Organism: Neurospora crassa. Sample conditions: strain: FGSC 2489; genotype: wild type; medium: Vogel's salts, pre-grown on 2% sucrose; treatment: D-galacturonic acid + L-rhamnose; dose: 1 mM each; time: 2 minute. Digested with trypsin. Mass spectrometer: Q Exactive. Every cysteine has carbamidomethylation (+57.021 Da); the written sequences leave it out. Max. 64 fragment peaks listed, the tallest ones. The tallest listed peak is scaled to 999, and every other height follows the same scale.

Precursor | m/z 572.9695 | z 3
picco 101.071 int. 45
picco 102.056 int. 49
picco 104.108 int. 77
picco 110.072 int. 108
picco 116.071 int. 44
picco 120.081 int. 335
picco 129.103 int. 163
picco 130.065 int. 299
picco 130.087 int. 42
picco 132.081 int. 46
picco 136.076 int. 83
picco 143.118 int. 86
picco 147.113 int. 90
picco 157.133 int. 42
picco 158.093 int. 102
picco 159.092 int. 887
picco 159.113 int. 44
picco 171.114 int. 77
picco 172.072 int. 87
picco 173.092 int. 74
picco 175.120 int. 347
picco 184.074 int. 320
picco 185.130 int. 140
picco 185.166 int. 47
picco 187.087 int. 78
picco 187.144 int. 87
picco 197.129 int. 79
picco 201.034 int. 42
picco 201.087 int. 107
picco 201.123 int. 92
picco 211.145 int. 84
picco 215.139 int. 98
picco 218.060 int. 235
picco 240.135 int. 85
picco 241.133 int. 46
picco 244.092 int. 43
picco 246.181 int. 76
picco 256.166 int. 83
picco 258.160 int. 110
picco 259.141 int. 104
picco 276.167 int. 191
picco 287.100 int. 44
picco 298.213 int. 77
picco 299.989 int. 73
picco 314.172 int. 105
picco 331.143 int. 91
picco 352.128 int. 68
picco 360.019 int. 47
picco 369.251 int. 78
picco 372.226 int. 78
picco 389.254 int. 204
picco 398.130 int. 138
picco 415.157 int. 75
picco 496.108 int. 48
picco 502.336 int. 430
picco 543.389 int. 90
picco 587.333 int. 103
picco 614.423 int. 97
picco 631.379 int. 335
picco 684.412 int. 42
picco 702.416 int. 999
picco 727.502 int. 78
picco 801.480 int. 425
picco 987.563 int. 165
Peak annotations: 175.12 [y1 +R]; 276.17 [y2 +T]; 389.25 [y3 +L]; 502.34 [y4 +L]; 631.38 [y5 +E]; 702.42 [y6 +A]; 801.48 [y7 +V]; 987.56 [y8 +W]; 172.07 [b2 +NG]; 287.10 [b3 +D]; 415.16 [b5 +GA]; 158.09 [y1-NH3]; 258.16 [y2-H2O]; 259.14 [y2-NH3]; 372.23 [y3-NH3]; 684.41 [y6-H2O]; 398.13 [b5-NH3]; 143.12 [int VA-CO]; 157.13 [int AI-CO]; 171.11 [int VA]; 173.09 [int AE-CO]; 185.13 [int AI]; 187.14 [int IT-CO]; 197.13 [int IT-H2O]; 201.09 [int AE]; 215.14 [int IT]; 244.09 [int DGA]; 314.17 [int AEL]; 102.06 [immonium E]; 159.09 [immonium W]
Candidate peptides:
  NGDGAITTWVAELLTR [0.99]
Monoisotopic mass: 1715.8842 Da
Share of listed intensity explained: 63%
Protein match: Non-repetitive nucleoporin (NCU04463, Q7RYE4)
Protein's organism: Neurospora crassa
Neutral mass: 1715.887 Da
Residues whose order the peaks leave open: N1-G2, G4-A5, I6-T8